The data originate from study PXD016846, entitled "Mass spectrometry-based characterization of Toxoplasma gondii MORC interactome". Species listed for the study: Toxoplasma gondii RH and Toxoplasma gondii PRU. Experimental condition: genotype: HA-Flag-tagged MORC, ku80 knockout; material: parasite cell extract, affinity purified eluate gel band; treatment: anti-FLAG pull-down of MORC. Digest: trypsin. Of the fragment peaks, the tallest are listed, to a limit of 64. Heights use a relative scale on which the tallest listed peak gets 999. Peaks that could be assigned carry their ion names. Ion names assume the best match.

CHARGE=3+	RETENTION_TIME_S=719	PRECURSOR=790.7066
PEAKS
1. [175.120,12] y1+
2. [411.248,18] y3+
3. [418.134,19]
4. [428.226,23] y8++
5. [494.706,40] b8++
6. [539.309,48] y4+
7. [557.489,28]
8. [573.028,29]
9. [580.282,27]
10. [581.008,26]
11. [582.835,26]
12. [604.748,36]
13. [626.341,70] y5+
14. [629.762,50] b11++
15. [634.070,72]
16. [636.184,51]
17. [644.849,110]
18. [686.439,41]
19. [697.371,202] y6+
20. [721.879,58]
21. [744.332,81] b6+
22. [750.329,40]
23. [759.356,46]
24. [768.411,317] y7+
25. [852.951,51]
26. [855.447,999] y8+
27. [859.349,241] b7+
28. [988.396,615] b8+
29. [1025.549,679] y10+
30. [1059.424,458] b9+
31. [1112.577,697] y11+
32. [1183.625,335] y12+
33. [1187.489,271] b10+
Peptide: SRQENEDEAQASGLSAASQHVR
Assignment confidence: 0.99
Chemical formula: C93H152N34O39; Matched intensity: 89%; Cleavages seen: 14 of 21; Observed mass: 2369.098 Da; Order not shown by the fragments: S1-E6, G13-L14, H20-V21